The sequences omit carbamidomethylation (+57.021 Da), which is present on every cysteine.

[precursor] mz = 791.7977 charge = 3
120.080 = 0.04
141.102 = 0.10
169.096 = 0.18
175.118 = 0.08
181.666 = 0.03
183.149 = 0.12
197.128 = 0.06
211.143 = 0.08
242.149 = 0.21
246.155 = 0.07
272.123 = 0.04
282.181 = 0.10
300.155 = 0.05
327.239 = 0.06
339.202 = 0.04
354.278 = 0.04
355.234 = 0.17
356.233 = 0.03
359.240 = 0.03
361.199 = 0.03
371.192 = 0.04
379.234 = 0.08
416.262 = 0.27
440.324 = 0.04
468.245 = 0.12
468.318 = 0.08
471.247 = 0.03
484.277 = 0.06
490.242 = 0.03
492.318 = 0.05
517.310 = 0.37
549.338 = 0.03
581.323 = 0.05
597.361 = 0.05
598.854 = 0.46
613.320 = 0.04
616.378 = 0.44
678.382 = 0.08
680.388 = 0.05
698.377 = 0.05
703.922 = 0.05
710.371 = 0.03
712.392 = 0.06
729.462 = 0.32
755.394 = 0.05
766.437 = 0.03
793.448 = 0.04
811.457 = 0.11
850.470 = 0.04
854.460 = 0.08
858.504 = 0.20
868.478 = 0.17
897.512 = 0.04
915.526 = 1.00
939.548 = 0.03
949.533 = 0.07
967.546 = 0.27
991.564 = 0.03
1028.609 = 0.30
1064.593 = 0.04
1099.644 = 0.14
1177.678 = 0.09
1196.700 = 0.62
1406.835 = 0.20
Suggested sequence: GALLLEDVGVPLPALGELVTGIAR [0.99]
PTMs: none
Explained intensity: 91%
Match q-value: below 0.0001
Observed mass: 2372.371 Da
Assignments: 141.10 [internal PA-CO], 169.10 [internal PA], 175.12 [y1], 183.15 [internal PL-CO], 197.13 [internal VP], 211.14 [internal PL], 242.15 [b3], 246.16 [y2], 272.12 [internal DVG], 282.18 [internal LPA], 300.16 [internal LGE], 327.24 [a4], 339.20 [internal PALG], 355.23 [b4], 356.23 [y7-H2O^2], 359.24 [y3], 371.19 [internal DVGV], 379.23 [internal PLPA], 416.26 [y4], 440.32 [a5], 468.25 [internal PALGE], 468.32 [b5], 471.25 [internal LLED], 492.32 [internal PLPAL], 517.31 [y5], 549.34 [internal PLPALG], 597.36 [b6], 598.85 [y12^2], 616.38 [y6], 703.92 [y14^2], 712.39 [b7], 729.46 [y7], 793.45 [b8-H2O], 811.46 [b8], 850.47 [b9-H2O], 858.50 [y8], 868.48 [b9], 897.51 [y9-H2O], 915.53 [y9], 939.55 [a10], 949.53 [b10-H2O], 967.55 [b10], 1028.61 [y10], 1064.59 [b11], 1099.64 [y11], 1177.68 [b12], 1196.70 [y12], 1406.84 [y14]

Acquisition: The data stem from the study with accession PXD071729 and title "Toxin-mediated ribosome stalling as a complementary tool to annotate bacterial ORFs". Derived from Mycobacterium tuberculosis H37Rv. Digested with trypsin. Analysis was carried out on Orbitrap Eclipse.